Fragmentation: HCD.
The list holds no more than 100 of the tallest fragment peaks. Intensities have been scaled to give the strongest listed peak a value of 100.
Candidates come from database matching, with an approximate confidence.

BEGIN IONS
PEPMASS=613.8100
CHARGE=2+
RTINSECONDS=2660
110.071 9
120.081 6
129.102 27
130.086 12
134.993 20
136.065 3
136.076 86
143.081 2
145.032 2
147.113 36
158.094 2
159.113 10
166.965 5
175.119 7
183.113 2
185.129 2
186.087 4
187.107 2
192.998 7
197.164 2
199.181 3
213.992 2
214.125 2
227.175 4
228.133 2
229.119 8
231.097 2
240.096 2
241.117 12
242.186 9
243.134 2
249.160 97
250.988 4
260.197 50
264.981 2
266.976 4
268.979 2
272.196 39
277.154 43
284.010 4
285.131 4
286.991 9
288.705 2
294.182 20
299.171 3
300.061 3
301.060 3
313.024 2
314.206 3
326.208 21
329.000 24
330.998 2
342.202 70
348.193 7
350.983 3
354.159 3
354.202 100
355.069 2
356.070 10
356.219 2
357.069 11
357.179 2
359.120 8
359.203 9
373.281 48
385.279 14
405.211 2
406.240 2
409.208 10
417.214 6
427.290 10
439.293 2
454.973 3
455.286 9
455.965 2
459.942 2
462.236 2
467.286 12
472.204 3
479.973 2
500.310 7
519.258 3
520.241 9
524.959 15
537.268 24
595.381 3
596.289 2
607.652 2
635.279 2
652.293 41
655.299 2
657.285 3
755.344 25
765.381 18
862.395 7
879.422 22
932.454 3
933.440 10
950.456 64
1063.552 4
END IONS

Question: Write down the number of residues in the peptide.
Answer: Residue count: 10.

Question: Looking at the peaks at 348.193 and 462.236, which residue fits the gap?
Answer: Difference 114.043, in line with asparagine (N) (residue mass 114.043).

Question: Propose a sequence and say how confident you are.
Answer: {"YLANLN(deam)QDFK": "90%"}

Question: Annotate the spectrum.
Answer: 120.081 [Imm-F]; 129.102 [y1-H2O]; 130.086 [y1-NH3]; 136.076 [Imm-Y]; 147.113 [y1]; 158.094 [int. AN-CO]; 185.129 [int. LA]; 186.087 [int. AN]; 228.133 [int. NL]; 229.119 [int. LN(deam)]; 249.160 [a2]; 277.154 [b2]; 294.182 [y2]; 299.171 [int. LAN]; 348.193 [b3]; 357.179 [int. LN(deam)Q]; 359.120 [int. N(deam)QD]; 409.208 [y3]; 462.236 [b4]; 472.204 [int. LN(deam)QD]; 519.258 [y4-H2O]; 520.241 [y4-NH3]; 537.268 [y4]; 652.293 [y5]; 765.381 [y6]; 862.395 [y7-NH3]; 879.422 [y7]; 932.454 [y8-H2O]; 933.440 [b8]; 950.456 [y8]; 1063.552 [y9]

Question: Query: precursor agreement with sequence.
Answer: +6.1 ppm, based on a calculated m/z of 613.8062.

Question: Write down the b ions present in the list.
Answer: b2, b3, b4 and b8.

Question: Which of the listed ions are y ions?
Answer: y1, y2, y3, y4, y5, y6, y7, y8 and y9.